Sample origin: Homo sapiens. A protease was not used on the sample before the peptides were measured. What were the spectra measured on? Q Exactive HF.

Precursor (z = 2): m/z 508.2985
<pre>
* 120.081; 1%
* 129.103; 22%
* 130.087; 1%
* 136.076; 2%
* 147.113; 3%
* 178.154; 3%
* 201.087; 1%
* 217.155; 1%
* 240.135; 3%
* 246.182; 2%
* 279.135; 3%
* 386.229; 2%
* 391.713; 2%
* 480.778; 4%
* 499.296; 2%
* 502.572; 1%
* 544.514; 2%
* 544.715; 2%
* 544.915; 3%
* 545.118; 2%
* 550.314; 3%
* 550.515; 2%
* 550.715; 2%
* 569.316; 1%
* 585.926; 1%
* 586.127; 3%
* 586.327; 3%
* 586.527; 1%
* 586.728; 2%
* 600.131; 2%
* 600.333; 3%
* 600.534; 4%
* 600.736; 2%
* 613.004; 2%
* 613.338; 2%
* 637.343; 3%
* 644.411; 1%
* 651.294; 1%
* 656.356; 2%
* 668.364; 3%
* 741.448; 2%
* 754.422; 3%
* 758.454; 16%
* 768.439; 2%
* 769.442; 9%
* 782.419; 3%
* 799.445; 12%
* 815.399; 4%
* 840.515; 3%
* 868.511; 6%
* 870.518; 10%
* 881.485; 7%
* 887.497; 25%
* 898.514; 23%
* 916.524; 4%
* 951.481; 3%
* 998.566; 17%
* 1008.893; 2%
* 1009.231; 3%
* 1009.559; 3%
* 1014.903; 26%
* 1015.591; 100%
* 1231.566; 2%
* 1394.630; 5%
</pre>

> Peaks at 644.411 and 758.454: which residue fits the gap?
A difference of 114.043 is observed; it matches asparagine (N), residue mass 114.043.

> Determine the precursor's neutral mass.
1014.582 Da = 2 × (m/z − 1.00728).

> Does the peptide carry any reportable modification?
No modifications to list.

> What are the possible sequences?
KENGRTLVV
Confidence in the match: 0.99

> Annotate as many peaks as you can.
1015.591,parent
887.497,y8
898.514,b8
758.454,y7
799.445,b7
870.518,a8
881.485,b8-NH3
240.135,b2-H2O
782.419,b7-NH3
391.713,b7-NH3(2+)
499.296,parent-H2O(2+)
217.155,y2
644.411,y6

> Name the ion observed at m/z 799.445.
The signal at m/z 799.445 is annotated b7: the first 7 residues (KENGRTL), charge 1+.

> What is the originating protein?
Lysine-specific demethylase 3B (KDM3B, Q7LBC6), residues 361 to 369.